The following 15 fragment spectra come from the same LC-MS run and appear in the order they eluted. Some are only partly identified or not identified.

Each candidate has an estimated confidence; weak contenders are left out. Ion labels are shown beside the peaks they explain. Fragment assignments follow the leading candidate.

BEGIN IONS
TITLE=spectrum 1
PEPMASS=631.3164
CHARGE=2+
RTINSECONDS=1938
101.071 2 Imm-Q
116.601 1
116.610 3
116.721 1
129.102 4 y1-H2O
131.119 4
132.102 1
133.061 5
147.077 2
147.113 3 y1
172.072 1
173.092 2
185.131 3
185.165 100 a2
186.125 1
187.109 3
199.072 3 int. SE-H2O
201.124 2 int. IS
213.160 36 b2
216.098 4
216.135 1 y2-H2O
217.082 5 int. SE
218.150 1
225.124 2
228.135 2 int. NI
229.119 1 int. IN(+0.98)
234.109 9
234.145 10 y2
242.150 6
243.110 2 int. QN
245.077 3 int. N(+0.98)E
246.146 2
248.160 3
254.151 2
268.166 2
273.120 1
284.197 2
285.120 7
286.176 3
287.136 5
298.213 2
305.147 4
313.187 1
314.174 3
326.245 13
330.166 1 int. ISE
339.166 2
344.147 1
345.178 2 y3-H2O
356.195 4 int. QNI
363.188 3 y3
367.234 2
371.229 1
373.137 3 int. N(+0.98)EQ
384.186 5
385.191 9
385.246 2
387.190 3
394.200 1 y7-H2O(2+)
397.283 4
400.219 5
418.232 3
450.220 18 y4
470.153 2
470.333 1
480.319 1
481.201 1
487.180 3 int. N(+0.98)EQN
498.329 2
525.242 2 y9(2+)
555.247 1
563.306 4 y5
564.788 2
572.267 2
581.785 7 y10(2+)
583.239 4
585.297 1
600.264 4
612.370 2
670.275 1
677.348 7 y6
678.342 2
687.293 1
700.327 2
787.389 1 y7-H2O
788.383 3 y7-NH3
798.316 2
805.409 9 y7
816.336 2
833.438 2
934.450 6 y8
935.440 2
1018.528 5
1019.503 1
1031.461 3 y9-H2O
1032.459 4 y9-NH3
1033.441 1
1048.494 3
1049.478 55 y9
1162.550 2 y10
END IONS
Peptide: VIN(+0.98)EQNISESK
Probability correct: 99%

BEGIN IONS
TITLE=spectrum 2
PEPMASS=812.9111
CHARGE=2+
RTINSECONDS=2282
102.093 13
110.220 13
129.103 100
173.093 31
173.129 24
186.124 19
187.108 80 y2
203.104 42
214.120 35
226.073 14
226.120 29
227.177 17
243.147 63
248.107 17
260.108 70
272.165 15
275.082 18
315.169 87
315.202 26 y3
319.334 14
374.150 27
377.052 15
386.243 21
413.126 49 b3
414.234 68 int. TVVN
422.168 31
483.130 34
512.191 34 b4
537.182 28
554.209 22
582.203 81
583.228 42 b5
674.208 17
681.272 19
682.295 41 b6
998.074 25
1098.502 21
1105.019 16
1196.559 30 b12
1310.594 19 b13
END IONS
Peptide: C(+57.02)DHVAVGTGTVVNKPA
Probability correct: 90%

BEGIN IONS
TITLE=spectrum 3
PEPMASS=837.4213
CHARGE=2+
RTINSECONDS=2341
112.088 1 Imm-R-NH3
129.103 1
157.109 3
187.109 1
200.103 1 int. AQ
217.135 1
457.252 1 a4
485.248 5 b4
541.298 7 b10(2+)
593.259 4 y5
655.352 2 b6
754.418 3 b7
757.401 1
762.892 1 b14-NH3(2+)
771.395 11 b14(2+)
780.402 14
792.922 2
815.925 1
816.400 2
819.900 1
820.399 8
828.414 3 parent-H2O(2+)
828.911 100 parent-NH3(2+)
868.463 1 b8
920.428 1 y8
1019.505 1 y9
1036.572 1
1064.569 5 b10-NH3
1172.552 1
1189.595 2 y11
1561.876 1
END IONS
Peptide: RAQEAVVNGRPFSEN
Probability correct: 90%

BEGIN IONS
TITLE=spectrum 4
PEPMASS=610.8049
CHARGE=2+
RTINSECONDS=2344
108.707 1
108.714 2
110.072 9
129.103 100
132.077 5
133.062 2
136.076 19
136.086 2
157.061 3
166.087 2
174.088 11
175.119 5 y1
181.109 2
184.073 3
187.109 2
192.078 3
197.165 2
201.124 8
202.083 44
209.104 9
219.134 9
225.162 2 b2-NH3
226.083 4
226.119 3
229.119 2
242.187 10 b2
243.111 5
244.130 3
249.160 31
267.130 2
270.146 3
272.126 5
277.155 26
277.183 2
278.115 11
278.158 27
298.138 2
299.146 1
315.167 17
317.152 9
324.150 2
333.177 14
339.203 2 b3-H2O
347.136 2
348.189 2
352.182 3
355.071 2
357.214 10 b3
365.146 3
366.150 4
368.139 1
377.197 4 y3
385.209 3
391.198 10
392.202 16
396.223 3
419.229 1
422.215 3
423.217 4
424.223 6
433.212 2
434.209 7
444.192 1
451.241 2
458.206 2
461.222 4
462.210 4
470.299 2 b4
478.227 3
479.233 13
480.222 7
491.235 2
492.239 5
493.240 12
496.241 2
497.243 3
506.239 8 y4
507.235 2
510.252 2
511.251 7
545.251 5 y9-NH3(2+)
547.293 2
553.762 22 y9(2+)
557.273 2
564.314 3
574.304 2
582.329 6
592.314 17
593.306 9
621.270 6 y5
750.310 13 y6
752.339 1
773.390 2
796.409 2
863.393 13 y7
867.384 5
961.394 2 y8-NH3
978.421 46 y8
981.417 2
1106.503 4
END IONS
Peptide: IKDIEDEMAR picked at isotope +1
Probability correct: 99%

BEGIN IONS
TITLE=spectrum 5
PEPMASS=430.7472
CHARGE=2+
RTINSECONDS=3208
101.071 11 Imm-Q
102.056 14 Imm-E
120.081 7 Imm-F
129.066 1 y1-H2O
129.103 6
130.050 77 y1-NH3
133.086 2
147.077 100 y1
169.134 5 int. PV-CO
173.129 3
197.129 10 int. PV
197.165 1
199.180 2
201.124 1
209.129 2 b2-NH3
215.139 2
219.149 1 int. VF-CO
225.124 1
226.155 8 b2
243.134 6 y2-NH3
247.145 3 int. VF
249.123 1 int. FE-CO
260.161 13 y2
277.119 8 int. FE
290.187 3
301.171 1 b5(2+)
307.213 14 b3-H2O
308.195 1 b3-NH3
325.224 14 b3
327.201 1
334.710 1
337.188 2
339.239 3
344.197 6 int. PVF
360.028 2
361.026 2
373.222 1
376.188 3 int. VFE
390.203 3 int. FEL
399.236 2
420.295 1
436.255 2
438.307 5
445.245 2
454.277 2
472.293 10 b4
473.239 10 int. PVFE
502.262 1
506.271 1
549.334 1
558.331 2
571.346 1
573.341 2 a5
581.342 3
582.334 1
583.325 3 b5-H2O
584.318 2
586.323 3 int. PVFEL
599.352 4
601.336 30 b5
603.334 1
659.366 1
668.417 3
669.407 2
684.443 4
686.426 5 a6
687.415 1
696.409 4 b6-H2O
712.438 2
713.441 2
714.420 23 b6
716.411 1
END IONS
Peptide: KPVFELQ
Probability correct: 95%

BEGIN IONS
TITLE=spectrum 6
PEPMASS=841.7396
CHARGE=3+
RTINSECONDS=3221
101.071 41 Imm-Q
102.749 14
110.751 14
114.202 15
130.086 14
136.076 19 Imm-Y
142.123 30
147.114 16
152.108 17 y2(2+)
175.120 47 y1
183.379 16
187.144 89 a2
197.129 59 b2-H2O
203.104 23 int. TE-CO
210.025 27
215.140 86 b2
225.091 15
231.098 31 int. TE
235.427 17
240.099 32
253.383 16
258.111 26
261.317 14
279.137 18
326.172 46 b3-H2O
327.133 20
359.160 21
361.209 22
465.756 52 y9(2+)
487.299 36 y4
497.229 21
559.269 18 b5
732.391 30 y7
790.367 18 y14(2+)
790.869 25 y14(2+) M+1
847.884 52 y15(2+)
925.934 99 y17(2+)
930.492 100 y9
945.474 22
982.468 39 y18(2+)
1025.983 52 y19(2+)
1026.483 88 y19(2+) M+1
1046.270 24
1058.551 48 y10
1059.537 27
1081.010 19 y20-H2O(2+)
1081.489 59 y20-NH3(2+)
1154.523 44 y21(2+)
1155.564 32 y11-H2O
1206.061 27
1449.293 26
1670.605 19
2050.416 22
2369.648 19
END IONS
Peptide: ITEQSLGVDYQDDQPTGSTPSKR picked at isotope +1
Probability correct: 99%

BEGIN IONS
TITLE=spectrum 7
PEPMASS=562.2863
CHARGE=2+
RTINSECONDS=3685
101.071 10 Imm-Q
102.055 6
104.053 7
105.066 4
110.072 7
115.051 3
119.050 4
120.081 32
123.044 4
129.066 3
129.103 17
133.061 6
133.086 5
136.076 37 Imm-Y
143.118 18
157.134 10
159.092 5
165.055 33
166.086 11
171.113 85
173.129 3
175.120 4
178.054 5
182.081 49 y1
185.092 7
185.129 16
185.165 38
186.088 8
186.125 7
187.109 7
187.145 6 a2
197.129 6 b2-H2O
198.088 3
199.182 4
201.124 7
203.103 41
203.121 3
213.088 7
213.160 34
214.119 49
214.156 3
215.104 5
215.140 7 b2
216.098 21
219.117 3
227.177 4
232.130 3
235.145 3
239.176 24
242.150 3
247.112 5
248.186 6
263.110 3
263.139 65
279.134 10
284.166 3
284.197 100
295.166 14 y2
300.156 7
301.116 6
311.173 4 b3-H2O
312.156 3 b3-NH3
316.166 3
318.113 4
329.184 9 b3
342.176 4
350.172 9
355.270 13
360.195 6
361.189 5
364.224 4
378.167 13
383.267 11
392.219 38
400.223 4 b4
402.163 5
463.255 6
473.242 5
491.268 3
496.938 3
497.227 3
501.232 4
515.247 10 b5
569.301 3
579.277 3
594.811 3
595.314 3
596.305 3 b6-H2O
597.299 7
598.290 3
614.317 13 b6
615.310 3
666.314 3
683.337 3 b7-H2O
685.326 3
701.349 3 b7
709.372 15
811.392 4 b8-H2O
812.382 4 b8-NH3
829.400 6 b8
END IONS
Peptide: LTNADVSQIY
Probability correct: 99%

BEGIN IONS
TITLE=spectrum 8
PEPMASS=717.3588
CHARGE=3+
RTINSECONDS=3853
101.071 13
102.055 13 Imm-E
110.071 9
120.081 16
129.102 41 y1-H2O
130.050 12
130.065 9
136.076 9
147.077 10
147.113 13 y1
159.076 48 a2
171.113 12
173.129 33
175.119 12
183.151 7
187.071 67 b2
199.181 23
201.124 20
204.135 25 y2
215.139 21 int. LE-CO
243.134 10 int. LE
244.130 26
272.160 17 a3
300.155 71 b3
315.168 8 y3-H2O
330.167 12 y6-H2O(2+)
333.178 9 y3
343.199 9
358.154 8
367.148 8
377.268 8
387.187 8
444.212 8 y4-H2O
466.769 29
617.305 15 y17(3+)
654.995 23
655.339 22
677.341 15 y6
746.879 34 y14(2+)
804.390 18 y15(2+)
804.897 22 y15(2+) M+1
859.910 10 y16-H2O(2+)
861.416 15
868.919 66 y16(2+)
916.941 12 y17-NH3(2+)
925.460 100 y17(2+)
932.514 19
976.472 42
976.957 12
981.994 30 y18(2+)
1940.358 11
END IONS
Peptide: DALLEDLRASTGTEKSEEGK picked at isotope +1
Probability correct: 90%

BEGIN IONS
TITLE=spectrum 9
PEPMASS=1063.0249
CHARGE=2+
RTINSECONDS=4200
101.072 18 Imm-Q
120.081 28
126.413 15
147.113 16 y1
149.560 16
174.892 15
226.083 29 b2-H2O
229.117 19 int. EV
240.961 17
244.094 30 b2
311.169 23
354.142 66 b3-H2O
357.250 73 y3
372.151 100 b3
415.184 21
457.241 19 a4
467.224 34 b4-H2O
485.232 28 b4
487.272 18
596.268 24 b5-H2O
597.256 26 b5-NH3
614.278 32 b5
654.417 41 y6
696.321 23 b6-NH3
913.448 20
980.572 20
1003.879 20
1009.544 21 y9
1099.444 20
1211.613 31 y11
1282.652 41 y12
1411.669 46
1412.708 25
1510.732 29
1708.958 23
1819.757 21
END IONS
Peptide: ENQIEVEASDEPEPVTPLK picked at isotope +1
Probability correct: 99%

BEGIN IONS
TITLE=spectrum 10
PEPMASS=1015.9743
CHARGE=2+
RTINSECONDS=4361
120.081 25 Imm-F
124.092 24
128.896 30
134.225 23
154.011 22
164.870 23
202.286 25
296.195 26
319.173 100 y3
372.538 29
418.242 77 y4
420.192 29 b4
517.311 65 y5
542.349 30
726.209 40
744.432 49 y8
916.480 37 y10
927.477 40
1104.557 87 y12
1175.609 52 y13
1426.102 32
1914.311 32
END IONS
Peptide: GTNFQC(+57.02)FASTGDGAVVVGSR picked at isotope +1
Probability correct: 90%

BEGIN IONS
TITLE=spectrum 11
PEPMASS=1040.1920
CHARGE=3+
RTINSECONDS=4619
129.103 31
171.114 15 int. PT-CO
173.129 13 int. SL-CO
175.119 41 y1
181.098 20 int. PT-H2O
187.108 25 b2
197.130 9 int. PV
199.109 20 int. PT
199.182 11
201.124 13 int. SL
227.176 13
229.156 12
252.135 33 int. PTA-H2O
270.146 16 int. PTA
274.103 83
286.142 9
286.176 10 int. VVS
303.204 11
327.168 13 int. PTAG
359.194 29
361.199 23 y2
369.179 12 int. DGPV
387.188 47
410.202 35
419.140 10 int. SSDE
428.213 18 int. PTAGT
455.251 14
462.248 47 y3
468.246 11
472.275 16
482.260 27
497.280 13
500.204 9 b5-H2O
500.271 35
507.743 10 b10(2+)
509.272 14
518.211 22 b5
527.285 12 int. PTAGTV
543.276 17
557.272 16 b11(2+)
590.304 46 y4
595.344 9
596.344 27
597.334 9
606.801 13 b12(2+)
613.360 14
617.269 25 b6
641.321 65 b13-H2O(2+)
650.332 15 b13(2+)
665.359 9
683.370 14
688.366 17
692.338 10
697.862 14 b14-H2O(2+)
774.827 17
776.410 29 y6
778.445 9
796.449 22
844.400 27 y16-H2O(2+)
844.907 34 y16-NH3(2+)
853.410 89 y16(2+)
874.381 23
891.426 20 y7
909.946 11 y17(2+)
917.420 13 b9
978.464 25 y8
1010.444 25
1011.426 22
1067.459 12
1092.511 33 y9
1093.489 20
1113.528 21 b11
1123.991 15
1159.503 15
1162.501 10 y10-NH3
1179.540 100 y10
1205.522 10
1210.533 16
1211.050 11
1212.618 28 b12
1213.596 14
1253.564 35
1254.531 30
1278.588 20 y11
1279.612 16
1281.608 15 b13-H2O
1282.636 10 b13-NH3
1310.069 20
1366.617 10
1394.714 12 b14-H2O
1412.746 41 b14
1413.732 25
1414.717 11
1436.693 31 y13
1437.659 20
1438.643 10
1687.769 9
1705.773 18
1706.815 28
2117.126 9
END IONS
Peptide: VSSDEVKDGPVVSLPTAGTVSNSDSVQTWR picked at isotope +1
Probability correct: 90%

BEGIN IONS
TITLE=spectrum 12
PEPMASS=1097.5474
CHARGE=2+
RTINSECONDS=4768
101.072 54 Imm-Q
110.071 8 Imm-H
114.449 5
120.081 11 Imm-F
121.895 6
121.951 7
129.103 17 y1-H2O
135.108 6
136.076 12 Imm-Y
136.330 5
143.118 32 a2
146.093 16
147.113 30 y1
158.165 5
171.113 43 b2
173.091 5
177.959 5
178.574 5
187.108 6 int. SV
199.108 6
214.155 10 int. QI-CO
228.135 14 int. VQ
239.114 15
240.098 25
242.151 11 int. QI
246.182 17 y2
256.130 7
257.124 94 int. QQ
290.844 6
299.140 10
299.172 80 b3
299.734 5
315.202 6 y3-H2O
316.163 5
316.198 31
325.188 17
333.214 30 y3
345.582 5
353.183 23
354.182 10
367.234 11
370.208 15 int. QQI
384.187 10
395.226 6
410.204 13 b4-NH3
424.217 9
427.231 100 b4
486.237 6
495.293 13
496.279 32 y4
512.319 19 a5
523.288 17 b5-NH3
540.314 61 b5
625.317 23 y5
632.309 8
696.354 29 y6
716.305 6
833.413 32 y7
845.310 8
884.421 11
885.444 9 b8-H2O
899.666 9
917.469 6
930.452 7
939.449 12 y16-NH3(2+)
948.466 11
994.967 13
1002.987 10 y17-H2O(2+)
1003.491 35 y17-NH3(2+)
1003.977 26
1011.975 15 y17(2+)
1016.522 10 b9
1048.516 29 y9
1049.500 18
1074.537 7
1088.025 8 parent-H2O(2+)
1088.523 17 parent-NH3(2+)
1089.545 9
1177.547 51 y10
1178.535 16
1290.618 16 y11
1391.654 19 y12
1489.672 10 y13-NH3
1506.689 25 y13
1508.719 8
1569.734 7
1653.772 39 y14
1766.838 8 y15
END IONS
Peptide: AVQQIFDTLESQHAEYSVK picked at isotope +1
Probability correct: 99%

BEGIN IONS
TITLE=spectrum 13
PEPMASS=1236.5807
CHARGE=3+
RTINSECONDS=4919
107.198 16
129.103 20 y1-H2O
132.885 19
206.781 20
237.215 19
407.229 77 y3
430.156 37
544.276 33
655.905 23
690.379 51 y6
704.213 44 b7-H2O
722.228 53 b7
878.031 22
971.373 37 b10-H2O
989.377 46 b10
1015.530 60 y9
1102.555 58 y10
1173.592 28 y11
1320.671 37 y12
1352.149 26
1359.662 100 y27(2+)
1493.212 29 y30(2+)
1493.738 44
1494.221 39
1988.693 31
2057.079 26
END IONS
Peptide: SDDGMDTPVAPGSSSKPADDSQAGLFASPLDSPVPYK picked at isotope +1
Probability correct: 60%

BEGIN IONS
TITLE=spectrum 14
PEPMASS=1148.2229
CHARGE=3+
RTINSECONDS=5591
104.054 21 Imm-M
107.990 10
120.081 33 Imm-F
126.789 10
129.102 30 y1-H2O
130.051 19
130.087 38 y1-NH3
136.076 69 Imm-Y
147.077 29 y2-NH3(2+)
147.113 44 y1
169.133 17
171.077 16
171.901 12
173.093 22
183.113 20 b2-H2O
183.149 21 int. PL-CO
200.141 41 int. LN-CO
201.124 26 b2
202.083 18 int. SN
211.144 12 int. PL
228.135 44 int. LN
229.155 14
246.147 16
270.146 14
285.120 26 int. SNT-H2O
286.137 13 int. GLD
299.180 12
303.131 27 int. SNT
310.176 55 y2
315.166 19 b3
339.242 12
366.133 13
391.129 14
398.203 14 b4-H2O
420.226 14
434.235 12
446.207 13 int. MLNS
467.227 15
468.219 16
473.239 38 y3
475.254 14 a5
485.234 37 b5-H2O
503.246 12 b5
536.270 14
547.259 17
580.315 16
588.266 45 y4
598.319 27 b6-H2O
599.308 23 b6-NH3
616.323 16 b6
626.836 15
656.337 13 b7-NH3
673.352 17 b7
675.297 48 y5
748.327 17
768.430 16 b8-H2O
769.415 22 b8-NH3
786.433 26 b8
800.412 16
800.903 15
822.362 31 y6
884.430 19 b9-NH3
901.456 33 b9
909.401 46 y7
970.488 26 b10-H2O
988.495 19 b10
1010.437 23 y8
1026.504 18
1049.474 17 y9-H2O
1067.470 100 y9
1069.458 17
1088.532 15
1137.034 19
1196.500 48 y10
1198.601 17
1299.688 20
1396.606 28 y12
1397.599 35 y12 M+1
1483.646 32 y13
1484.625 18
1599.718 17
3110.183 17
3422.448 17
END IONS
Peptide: LSNTSLGLDSPLVTSGGMLNSSLEGTSFSDYYK picked at isotope +2
Probability correct: 98%

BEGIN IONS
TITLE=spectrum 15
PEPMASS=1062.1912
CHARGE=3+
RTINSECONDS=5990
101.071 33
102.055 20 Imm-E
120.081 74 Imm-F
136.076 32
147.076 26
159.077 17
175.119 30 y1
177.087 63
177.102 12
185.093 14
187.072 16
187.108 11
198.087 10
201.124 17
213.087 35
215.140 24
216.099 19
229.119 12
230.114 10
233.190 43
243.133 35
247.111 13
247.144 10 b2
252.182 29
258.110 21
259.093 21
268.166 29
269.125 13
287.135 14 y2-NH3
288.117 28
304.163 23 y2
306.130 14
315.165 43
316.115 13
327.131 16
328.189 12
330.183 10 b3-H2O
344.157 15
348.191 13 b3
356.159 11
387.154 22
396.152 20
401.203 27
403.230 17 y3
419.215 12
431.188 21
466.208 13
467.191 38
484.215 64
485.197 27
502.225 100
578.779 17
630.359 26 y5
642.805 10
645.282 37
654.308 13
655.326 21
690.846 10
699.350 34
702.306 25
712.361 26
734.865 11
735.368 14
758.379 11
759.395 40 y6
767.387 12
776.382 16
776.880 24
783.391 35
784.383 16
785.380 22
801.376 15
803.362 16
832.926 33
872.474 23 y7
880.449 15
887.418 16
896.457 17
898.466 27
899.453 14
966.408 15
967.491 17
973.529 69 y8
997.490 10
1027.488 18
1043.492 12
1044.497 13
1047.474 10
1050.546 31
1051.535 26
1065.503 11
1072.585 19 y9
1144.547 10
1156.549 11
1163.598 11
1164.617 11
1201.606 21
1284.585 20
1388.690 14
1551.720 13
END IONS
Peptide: FVTVNLC(+57.02)DIAEAGFEEGEEVTLENLVER picked at isotope +2
Probability correct: 80%
Runners-up: FVTVN(+0.98)LC(+57.02)DIAEAGFEEGEEVTLENLVER picked at isotope +1 (confidence 5%)

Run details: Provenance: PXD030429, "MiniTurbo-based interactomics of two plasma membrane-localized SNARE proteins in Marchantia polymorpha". The sample was obtained from Marchantia polymorpha. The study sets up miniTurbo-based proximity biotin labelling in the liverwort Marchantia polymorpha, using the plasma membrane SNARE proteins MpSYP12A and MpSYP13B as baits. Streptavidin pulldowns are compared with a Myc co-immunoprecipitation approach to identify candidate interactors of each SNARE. Protein cleavage by trypsin. Data were collected with HCD fragmentation on Q Exactive.